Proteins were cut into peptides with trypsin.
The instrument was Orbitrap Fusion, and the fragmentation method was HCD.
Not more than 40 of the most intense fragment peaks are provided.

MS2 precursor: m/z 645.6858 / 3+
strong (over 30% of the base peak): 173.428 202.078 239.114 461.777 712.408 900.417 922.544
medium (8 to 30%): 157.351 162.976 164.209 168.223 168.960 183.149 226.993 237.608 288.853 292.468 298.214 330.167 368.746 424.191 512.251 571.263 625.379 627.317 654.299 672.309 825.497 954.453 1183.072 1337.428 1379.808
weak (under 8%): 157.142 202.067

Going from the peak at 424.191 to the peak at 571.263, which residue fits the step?
The two peaks differ by 147.072; this matches phenylalanine (F), residue mass 147.068.

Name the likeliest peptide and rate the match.
THNAFTIDIPISGRPAPK
Certainty: secure
Other contenders: nothing close

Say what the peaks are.
- b2, 239.114
- internal TID, 330.167
- b4, 424.191
- y9++, 461.777
- b5, 571.263
- y6, 625.379
- b6-H2O, 654.299
- b6, 672.309
- y7, 712.408
- y8, 825.497
- b8, 900.417
- y9, 922.544